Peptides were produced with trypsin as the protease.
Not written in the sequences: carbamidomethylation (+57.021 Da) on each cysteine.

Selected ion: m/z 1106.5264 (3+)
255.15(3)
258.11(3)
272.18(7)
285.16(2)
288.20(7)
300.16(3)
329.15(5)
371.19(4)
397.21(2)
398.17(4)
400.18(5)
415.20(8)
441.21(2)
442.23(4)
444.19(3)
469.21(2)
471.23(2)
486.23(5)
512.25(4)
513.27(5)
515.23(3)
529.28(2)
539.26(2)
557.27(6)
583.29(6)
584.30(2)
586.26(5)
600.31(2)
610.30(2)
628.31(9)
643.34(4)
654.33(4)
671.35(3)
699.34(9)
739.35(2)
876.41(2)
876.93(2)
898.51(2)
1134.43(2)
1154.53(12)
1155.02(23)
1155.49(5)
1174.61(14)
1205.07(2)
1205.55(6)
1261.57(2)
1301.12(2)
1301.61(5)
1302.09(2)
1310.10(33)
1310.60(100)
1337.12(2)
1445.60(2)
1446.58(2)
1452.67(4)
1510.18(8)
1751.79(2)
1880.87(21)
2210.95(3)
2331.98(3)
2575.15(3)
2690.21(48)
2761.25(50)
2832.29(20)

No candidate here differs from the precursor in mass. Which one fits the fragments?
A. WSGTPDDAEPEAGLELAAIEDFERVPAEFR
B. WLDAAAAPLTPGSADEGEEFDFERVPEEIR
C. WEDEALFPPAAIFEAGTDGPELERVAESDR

Option B: WLDAAAAPLTPGSADEGEEFDFERVPEEIR.

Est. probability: 99%
Labelled peaks: y2+ +IR 288.20; y5+ +PEE 643.34; y7+ +RV 898.51; y9+ +FE 1174.61; y14++ 876.41; y15+ +E 1880.87; y19+ 2210.95; y20++ +P 1154.53; y21++ +T 1205.07; y22++ +L 1261.57; y23++ +P 1310.10; y24+ +A 2690.21; y25+ +A 2761.25; y26+ +A 2832.29; b3+ +WLD 415.20; b4+ +A 486.23; b5+ +A 557.27; b6+ +A 628.31; b7+ +A 699.34; y23-H2O++ 1301.12; y23-NH3++ 1301.61; y24-NH3++ 1337.12; b5-H2O+ 539.26; b6-H2O+ 610.30; a2+ 272.18; a5+ 529.28; a6+ 600.31; a7+ 671.35; int. AAAA 285.16; int. DAAA 329.15; int. LDAA 371.19; y23++ M+1 1310.60